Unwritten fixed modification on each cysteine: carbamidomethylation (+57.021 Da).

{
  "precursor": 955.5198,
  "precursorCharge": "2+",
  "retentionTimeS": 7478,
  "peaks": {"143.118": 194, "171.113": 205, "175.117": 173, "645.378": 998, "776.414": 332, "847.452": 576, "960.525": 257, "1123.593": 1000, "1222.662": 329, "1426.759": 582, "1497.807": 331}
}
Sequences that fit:
1. GLIEAGFVYLAMPPLYR [confident, 99%]
PTMs: none
Monoisotopic mass: 1909.0172 Da
Precursor error: +4.1 ppm
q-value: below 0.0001
Protein match: DNA gyrase subunit B (gyrB, A0AAJ5VBE1)
Location: 568-584
Neutral mass: 1909.025 Da
Residues the ladder does not order: G1-L2, I3-E4, G6-F7, P13-Y16
Peak annotations:
| m/z | ion |
|---|---|
| 143.12 | a2+ |
| 171.11 | b2+ |
| 175.12 | y1+ |
| 645.38 | y5+ |
| 776.41 | y6+ |
| 847.45 | y7+ |
| 960.53 | y8+ |
| 1123.59 | y9+ |
| 1222.66 | y10+ |
| 1426.76 | y12+ |
| 1497.81 | y13+ |

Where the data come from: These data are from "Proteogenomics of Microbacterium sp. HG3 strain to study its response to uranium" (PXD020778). This sample is of Microbacterium sp. origin. The digest was prepared with trypsin. Analysis was carried out on Q Exactive HF.